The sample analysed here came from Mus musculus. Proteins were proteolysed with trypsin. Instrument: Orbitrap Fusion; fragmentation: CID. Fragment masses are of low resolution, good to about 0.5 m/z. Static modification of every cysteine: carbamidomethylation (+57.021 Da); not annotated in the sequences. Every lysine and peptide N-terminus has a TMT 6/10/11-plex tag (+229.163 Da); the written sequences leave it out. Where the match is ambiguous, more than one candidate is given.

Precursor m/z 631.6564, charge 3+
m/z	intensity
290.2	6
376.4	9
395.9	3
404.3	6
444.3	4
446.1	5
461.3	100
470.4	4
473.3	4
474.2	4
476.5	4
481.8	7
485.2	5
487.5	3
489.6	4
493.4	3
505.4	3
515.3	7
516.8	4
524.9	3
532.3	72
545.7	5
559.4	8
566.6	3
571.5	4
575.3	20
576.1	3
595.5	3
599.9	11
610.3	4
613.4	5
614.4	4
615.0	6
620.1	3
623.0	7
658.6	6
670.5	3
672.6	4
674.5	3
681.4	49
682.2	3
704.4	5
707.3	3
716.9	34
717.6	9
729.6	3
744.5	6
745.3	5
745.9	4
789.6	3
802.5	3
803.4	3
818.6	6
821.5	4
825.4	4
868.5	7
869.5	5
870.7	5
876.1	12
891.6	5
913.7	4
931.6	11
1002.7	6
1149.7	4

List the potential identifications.
SELSDGIAM[Oxidation]LVAGNDR
Est. probability: 0.99

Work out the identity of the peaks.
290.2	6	y2
376.4	9	none
395.9	3	none
404.3	6	y3
444.3	4	none
446.1	5	none
461.3	100	y4
470.4	4	none
473.3	4	none
474.2	4	none
476.5	4	none
481.8	7	y9²⁺
485.2	5	none
487.5	3	none
489.6	4	none
493.4	3	none
505.4	3	none
515.3	7	y5-NH3
516.8	4	none
524.9	3	none
532.3	72	y5
545.7	5	none
559.4	8	b3
566.6	3	none
571.5	4	none
575.3	20	b9²⁺
576.1	3	none
595.5	3	none
599.9	11	none
610.3	4	none
613.4	5	y6-H2O
614.4	4	none
615.0	6	none
620.1	3	none
623.0	7	none
658.6	6	none
670.5	3	none
672.6	4	none
674.5	3	none
681.4	49	b11²⁺
682.2	3	none
704.4	5	none
707.3	3	none
716.9	34	b12²⁺
717.6	9	none
729.6	3	none
744.5	6	y7
745.3	5	none
745.9	4	none
789.6	3	none
802.5	3	b14²⁺
803.4	3	none
818.6	6	b6
821.5	4	none
825.4	4	none
868.5	7	none
869.5	5	none
870.7	5	none
876.1	12	none
891.6	5	y8
913.7	4	none
931.6	11	b7
1002.7	6	b8
1149.7	4	b9

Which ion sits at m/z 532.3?
At m/z 532.3: y5, corresponding to the last 5 residues (AGNDR), charge 1+.

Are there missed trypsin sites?
Missed sites: 0.